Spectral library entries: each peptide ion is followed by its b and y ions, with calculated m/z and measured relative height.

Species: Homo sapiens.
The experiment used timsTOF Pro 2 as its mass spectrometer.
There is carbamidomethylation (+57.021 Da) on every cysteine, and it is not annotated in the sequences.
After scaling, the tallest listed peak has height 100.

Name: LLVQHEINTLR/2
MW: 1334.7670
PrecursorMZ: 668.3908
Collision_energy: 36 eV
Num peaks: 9
227.175 100 b2
326.244 14 b3
503.294 73 y4
616.378 31 y5
720.404 87 b6
745.420 80 y6
882.479 39 y7
1010.538 54 y8
1109.606 29 y9

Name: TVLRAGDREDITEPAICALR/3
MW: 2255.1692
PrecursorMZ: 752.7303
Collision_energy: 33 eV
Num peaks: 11
359.240 100 y3
541.346 11 b5
557.286 70 b10^2
613.828 47 b11^2
713.394 64 b7
728.873 46 b13^2
800.445 26 y7
812.918 27 b15^2
929.487 24 y8
1030.535 11 y9
1041.536 77 b19^2

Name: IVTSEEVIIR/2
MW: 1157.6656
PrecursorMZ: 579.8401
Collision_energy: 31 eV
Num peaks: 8
288.203 37 y2
401.287 36 y3
500.355 31 y4
629.398 21 y5
758.441 14 y6
845.473 34 y7
946.520 100 y8
1045.589 14 y9

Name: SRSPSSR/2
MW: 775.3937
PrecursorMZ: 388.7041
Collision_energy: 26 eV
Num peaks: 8
244.140 20 b2
262.151 37 y2
349.183 29 y3
428.225 13 b4
446.236 34 y4
515.257 12 b5
533.268 100 y5
602.289 12 b6